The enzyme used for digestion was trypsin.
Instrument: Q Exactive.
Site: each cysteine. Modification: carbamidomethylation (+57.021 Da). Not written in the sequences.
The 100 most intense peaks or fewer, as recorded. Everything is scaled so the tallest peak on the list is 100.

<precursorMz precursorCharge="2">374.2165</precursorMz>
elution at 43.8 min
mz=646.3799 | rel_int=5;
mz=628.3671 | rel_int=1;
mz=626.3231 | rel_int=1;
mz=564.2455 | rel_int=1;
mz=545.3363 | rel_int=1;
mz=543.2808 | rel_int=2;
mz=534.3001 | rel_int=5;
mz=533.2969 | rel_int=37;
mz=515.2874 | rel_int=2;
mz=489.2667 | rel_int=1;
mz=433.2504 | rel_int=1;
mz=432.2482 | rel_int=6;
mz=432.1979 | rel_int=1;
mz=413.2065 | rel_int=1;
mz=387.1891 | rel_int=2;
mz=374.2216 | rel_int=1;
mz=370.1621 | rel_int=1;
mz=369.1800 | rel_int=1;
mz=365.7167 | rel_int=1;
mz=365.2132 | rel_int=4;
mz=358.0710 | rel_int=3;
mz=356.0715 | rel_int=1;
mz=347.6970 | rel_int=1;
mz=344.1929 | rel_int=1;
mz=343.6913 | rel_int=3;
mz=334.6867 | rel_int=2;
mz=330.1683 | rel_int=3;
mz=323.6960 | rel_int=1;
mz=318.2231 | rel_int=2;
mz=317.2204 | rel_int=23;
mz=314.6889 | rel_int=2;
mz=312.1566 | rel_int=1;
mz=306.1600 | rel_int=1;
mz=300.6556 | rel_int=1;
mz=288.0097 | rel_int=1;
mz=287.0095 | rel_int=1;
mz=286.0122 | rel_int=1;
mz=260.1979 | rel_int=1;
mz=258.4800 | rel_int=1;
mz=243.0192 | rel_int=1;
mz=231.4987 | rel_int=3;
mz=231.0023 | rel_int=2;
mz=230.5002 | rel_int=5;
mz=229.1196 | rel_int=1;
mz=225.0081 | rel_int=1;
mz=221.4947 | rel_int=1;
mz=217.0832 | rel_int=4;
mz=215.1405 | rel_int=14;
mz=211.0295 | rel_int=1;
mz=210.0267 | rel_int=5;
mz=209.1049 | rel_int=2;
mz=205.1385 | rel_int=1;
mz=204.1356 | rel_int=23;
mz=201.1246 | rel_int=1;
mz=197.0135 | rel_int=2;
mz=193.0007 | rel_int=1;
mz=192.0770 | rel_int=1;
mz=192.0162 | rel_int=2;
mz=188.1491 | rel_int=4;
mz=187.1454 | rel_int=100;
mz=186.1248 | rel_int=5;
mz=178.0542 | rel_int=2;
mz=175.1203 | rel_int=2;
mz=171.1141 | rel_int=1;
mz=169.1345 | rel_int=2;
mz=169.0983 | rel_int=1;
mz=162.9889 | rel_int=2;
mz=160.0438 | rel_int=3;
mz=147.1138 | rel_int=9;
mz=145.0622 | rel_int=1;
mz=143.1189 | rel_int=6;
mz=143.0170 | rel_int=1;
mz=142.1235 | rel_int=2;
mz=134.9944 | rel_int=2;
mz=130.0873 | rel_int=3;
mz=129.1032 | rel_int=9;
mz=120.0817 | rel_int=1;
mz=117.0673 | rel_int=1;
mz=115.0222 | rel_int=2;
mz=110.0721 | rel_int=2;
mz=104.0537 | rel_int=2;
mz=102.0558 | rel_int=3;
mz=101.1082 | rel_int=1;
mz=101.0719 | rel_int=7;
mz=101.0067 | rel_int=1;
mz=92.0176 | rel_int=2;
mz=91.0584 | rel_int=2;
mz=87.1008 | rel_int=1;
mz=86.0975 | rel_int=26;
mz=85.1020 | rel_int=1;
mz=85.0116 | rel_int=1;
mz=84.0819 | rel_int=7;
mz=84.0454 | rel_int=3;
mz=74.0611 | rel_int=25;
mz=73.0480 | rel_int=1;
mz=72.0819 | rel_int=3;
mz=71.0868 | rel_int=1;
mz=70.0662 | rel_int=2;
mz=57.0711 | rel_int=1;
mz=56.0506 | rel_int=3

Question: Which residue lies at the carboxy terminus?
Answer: That is lysine (K).

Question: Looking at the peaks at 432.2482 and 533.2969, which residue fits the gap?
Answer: The separation is 101.0487, consistent with threonine (T) at residue mass 101.0477.

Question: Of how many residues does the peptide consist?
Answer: A total of 7 residues.

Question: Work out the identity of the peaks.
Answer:
y1+ +K: 147.1138
y2+ +G: 204.1356
y3+ +L: 317.2204
y4+ +D: 432.2482
y5+ +T: 533.2969
y6+ +L: 646.3799
y6++: 323.6960
b2+ +TL: 215.1405
y1-H2O+: 129.1032
y1-NH3+: 130.0873
y2-H2O+: 186.1248
y5-H2O+: 515.2874
y6-H2O+: 628.3671
y6-H2O++: 314.6889
b4-H2O+: 413.2065
a1+: 74.0611
a2+: 187.1454
precursor-H2O++: 365.2132
precursor++: 374.2216
internal LG-CO: 143.1189
internal LG: 171.1141
internal DL-CO: 201.1246
internal TD: 217.0832
internal DL: 229.1196
internal LTD-H2O: 312.1566
internal LTD: 330.1683
internal TDLG: 387.1891
imm K-NH3: 84.0819
imm L/I: 86.0975
imm K: 101.1082
imm L/I isotope: 87.1008
a2+ isotope: 188.1491
y2+ isotope: 205.1385
y3+ isotope: 318.2231
precursor-H2O++ isotope: 365.7167
y4+ isotope: 433.2504
y5+ isotope: 534.3001

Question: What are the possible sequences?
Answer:
1) TLTDLGK [99%]

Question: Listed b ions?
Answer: b2.